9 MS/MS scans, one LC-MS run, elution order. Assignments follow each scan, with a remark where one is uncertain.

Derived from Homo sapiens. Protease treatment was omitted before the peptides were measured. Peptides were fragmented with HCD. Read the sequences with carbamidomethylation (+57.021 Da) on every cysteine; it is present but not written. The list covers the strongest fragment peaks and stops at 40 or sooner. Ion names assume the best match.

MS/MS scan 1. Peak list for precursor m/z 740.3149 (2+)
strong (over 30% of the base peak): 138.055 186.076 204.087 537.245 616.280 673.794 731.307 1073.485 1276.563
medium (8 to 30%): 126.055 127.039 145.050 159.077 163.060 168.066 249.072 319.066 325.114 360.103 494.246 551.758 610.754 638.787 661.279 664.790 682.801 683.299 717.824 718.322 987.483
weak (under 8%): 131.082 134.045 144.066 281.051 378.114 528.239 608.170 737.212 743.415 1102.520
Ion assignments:
y1: 134.045
y2: 249.072
y3: 378.114
y5: 608.170
y6: 737.212
y11++: 610.754
y12++: 661.279
b2: 159.077
b8: 743.415
b10: 987.483
b10++: 494.246
b11: 1102.520
b11++: 551.758
b12++: 616.280
b13++: 673.794
y3-H2O: 360.103
b13-H2O++: 664.790
a2: 131.082
parent-H2O++: 731.307
Best match: SATGKRAAEDDEDD
Match confidence: 99%
Next best: none in contention
Formula: C56H90N18O29 | Bond coverage: 8 of 13 | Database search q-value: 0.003

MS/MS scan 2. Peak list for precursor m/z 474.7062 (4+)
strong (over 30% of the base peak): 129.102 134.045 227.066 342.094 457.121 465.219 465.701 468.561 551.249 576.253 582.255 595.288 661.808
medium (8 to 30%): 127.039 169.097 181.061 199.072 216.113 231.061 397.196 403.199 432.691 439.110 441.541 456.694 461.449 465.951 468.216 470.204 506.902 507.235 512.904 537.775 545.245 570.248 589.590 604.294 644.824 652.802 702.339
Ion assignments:
y1: 134.045
y10++: 604.294
y10+++: 403.199
y11++: 661.808
y11+++: 441.541
y13+++: 512.904
y14+++: 551.249
y15+++: 589.590
b12++: 702.339
b12+++: 468.561
b13+++: 506.902
y2-H2O: 231.061
y10-H2O++: 595.288
y11-H2O++: 652.802
b2-H2O: 227.066
b3-H2O: 342.094
b4-H2O: 457.121
parent-H2O++++: 470.204
b13+++ isotope: 507.235
Best match: EDDDVDTKKQKTDEDD
Match confidence: 98%
Next best: none in contention
Formula: C74H118N20O38 | Bond coverage: 8 of 15 | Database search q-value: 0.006

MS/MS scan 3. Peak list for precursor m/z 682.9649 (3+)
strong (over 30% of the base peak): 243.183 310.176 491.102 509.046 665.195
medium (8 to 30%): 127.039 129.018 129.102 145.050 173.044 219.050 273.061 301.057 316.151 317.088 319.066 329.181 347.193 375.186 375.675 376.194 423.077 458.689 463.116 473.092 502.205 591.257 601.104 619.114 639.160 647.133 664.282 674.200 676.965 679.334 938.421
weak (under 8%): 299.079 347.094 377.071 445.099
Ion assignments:
y3: 316.151
y14++: 679.334
parent-H2O+++: 676.965
Best match: GDGSDEEVDGKADGAEAKPAE
Match confidence: 50%
Next best: none in contention

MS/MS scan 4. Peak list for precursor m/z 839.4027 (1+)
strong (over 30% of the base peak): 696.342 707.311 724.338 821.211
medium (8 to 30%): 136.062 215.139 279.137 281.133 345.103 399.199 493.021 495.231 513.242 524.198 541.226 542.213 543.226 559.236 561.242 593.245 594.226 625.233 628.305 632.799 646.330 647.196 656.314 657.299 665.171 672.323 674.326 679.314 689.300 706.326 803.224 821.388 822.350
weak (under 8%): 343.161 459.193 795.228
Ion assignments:
y9: 628.305
b10: 724.338
b9-H2O: 593.245
b9-NH3: 594.226
b10-H2O: 706.326
b10-NH3: 707.311
a10: 696.342
parent-H2O: 821.388
Best match: PNGGGGGGGLP
Match confidence: 60%
Next best: none in contention

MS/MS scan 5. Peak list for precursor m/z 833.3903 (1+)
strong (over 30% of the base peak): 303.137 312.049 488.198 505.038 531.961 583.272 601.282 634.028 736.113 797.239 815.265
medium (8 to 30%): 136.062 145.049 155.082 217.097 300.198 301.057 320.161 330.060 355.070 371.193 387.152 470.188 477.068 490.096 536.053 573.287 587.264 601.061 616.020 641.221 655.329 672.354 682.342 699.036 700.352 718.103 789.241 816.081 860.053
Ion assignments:
b5: 488.198
b6: 601.282
b7: 700.352
b5-H2O: 470.188
b6-H2O: 583.272
b7-H2O: 682.342
a6: 573.287
a7: 672.354
internal GAEL: 371.193
internal EGAE: 387.152
Best match: TEGAELVD
Match confidence: 85%
Next best: none in contention
Formula: C34H56N8O16 | Bond coverage: 3 of 7 | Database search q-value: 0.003

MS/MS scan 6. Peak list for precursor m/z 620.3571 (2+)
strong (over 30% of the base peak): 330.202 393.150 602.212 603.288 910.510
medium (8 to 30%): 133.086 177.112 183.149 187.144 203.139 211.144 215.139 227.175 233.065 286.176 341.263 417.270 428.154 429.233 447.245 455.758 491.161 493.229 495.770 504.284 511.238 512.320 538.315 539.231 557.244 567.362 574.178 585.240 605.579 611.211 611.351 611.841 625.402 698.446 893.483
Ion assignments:
y3: 330.202
b5: 512.320
b6: 625.402
b9: 910.510
b9++: 455.758
b10++: 504.284
y2-H2O: 215.139
b9-NH3: 893.483
b9-NH3++: 447.245
b10-NH3++: 495.770
parent-H2O++: 611.351
parent-NH3++: 611.841
Best match: NGKLVINGNPIT
Match confidence: 90%
Next best: none in contention
Formula: C54H94N16O17 | Bond coverage: 4 of 11 | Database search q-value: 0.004

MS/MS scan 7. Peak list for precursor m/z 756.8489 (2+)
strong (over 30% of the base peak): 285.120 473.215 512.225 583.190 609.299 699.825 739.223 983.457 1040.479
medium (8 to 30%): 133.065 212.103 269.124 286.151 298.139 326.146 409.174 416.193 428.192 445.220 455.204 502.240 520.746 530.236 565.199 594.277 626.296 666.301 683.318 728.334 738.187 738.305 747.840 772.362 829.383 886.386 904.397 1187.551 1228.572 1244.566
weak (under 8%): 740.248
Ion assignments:
y2: 285.120
y6: 609.299
y7: 772.362
y8: 829.383
y10: 983.457
y11: 1040.479
y11++: 520.746
y12: 1187.551
y12++: 594.277
y13: 1244.566
y15++: 699.825
y16++: 728.334
b3: 212.103
b4: 269.124
b5: 326.146
b6: 473.215
b7: 530.236
b11: 904.397
b15: 1228.572
b16++: 683.318
b6-H2O: 455.204
b7-H2O: 512.225
b9-H2O: 666.301
b11-H2O: 886.386
a6: 445.220
a7: 502.240
parent-H2O++: 747.840
internal PGGFG: 416.193
Best match: GGPGGFGPGGYPGGIHE
Match confidence: 99%
Next best: none in contention
Formula: C68H93N19O21 | Bond coverage: 12 of 16 | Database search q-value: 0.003

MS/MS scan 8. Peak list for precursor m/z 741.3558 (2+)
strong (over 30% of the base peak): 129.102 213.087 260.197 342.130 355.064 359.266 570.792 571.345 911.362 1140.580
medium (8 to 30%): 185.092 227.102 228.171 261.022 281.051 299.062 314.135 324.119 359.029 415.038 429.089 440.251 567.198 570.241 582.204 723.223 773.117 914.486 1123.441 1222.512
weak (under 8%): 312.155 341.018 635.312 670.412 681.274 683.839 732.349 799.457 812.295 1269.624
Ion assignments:
y2: 260.197
y3: 359.266
y5: 571.345
y6: 670.412
y7: 799.457
y8: 914.486
y10: 1140.580
y10++: 570.792
y11: 1269.624
y11++: 635.312
y12++: 683.839
b2: 213.087
b3: 342.130
b7: 812.295
b8: 911.362
b10: 1123.441
b11: 1222.512
b3-H2O: 324.119
a2: 185.092
a3: 314.135
parent-H2O++: 732.349
internal PE: 227.102
internal VK: 228.171
internal VPD: 312.155
internal PDVK: 440.251
internal PEDEV: 570.241
Best match: DPEPEDEVPDVKL
Match confidence: 99%
Next best: none in contention
Formula: C64H100N14O26 | Bond coverage: 9 of 12 | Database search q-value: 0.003

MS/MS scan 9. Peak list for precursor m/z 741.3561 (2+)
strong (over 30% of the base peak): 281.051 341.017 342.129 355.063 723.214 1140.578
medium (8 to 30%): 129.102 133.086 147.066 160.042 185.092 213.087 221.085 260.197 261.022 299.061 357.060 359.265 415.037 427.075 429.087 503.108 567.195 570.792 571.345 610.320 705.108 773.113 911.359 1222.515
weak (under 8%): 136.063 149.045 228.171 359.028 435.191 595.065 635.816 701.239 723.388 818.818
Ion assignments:
y2: 260.197
y3: 359.265
y5: 571.345
y10: 1140.578
y10++: 570.792
b2: 213.087
b3: 342.129
b8: 911.359
b11: 1222.515
a2: 185.092
Best match: DPEPEDEVPDVKL
Match confidence: 90%
Next best: none in contention
Formula: C64H100N14O26 | Bond coverage: 5 of 12 | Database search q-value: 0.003